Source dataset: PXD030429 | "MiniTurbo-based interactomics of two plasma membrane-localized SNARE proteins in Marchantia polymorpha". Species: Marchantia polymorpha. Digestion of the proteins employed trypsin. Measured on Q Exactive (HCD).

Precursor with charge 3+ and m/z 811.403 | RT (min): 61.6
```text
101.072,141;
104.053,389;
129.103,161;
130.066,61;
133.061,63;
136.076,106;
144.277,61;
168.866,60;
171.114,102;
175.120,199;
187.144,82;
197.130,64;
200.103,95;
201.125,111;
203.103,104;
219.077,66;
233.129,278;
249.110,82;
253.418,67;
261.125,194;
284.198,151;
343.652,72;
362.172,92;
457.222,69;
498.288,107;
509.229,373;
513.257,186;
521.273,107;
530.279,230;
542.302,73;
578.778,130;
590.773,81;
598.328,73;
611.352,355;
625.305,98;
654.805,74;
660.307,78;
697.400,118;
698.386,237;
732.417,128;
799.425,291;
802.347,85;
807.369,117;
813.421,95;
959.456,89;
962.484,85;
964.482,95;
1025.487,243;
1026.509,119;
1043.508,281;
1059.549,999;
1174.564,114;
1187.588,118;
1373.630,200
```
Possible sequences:
* RVVENVDSGSMAQPYTSPPLER (confidence 99%)
Explained intensity: 64%
Bonds covered: 11 of 21
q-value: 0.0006
Precursor neutral mass: 2431.187 Da
Stretches of unproven order: R1-N5, D7-S10, P18-E21
Ion assignments: 101.072 (immonium Q), 104.053 (immonium M), 136.076 (immonium Y), 175.120 (y(1)), 200.103 (int AQ), 233.129 (int PY-28), 261.125 (int PY), 362.172 (int PYT), 513.257 (b(10)-18^2), 521.273 (y(9)-18^2), 530.279 (y(9)^2), 578.778 (b(11)-18^2), 598.328 (b(5)), 611.352 (y(5)), 697.400 (b(6)), 698.386 (y(6)), 799.425 (y(7)), 962.484 (y(8)), 1025.487 (b(10)-18), 1043.508 (b(10)), 1059.549 (y(9)), 1174.564 (b(11)), 1187.588 (y(10)), 1373.630 (b(13))